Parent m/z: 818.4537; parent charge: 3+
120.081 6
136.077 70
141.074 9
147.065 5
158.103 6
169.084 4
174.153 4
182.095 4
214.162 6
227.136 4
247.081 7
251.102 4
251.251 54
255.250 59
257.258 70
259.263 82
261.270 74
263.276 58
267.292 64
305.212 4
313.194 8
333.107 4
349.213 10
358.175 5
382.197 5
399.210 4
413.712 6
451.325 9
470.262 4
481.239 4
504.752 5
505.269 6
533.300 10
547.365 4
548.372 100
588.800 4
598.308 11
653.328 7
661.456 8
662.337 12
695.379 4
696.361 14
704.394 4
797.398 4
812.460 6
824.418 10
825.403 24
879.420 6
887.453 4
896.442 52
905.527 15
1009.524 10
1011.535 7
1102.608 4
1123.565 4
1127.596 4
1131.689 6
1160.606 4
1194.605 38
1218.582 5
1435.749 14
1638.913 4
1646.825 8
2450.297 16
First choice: (+304.21)-NNYEALNAQLLDELPK(+304.21) [secure]
Modifications: a TMTpro tag on the N-terminus and a TMTpro tag on K16; Elemental formula: C97[13C]14H179N23[15N]4O34; Monoisotopic mass: 2452.3459 Da; Precursor mass error: -2.7 ppm; Intensity explained: 37%; Bonds covered: 13 of 15; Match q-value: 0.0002; Precursor neutral mass: 2452.339 Da
Fragment annotation: y1 at 451.325 | y2 at 548.372 | y3 at 661.456 | y5 at 905.527 | y7 at 1131.689 | b2 at 533.300 | b3 at 696.361 | b4 at 825.403 | b5 at 896.442 | b6 at 1009.524 | b7 at 1123.565 | b8 at 1194.605 | b10 at 1435.749 | b5-NH3 at 879.420 | b12-NH3 at 1646.825 | precursor-H2O(3+) at 812.460 | int. QLLD at 470.262 | imm Y at 136.077 | tag ion at 305.212

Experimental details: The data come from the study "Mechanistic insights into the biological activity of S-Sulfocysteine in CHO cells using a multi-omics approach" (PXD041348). Sample source (organism): Cricetulus griseus. Sample details: run type: fraction series; strain: CHO-K1 GS; material: cells; extract: tryptic peptides, high pH reversed-phase fraction; fraction: fraction 2. Digested with trypsin. Mass spectrometer used: timsTOF Pro.